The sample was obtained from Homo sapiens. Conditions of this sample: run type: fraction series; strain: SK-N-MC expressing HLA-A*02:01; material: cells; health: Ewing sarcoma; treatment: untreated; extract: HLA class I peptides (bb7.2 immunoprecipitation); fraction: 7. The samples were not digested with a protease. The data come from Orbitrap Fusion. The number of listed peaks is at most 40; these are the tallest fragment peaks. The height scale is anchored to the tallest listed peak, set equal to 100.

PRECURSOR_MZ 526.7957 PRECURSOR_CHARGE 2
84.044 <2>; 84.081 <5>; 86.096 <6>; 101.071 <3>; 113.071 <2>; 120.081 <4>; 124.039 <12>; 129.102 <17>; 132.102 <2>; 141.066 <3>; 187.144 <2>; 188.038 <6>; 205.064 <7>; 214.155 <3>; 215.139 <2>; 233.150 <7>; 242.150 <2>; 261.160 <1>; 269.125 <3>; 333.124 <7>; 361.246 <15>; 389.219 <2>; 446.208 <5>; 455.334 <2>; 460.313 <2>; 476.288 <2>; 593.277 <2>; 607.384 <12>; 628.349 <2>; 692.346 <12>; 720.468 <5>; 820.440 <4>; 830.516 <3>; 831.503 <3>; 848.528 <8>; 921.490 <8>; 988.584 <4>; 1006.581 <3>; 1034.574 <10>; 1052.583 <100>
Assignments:
84.04	Imm-Q-NH3
84.08	Imm-K-NH3
86.10	Imm-L/I
101.07	Imm-Q
120.08	Imm-F
132.10	y1
141.07	b2-CH4SO
205.06	b2
215.14	y2-H2O
233.15	y2
269.13	b3-CH4SO
333.12	b3
361.25	y3
389.22	int(QIF)
446.21	b4
460.31	y4
476.29	int(FVKT)
593.28	b5
607.38	y5
628.35	b6-CH4SO
692.35	b6
720.47	y6
820.44	b7
830.52	y7-H2O
831.50	y7-NH3
848.53	y7
921.49	b8
1052.58	prec
Candidate: GM[Oxidation]QIFVKTL
Assignment confidence: 99%
Molecular formula: C48H81N11O13S
Calculated monoisotopic mass: 1051.5736 Da
Precursor mass error: +3.1 ppm
Intensity explained: 79%
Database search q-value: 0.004
Residues whose order the peaks leave open: G1-M2